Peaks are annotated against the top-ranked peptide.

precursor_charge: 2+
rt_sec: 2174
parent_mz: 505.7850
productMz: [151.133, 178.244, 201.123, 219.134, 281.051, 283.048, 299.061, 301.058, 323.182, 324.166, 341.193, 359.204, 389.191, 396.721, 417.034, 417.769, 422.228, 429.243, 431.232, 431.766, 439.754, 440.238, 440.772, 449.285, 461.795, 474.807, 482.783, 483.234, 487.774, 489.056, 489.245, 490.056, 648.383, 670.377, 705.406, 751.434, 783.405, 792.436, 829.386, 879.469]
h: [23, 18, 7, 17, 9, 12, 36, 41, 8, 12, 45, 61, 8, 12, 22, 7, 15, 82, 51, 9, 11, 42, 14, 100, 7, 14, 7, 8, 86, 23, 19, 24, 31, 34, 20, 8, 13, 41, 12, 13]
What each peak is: 219.134: y2+ +SL | 670.377: y7+ | 341.193: b3+ +SPR | 648.383: b6+ +PPL | 705.406: b7+ +G | 792.436: b8+ +S | 396.721: b8++ | 879.469: b9+ +S | 440.238: b9++ | 201.123: y2-H2O+ | 323.182: b3-H2O+ | 324.166: b3-NH3+ | 431.232: b9-H2O++
Candidate: SPRPPLGSSL, confident, 99%
Mods: none | Theoretical neutral mass: 1009.5556 Da | Matched intensity: 33% | Cleavages seen: 5 of 9 | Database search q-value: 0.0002 | Protein match: Lysine-specific demethylase 2B (KDM2B, Q8NHM5) | Organism: Homo sapiens | Observed mass: 1009.555 Da | Stretches of unproven order: S1-R3, P4-L6

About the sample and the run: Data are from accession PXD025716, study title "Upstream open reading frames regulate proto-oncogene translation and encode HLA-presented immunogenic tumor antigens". organism=Homo sapiens. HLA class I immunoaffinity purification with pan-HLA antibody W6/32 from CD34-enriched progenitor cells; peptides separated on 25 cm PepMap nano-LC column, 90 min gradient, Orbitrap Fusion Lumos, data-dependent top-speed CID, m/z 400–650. Sample conditions: material: CD34-enriched hematopoietic progenitor cells from mobilized blood; clinical group: benign (no hematological malignancy); extract: HLA class I peptides (W6/32 immunoaffinity); method: nano-LC-MS/MS, Orbitrap Fusion Lumos, CID, positive. No protease step here; the peptides were measured undigested. Fragmentation technique: CID.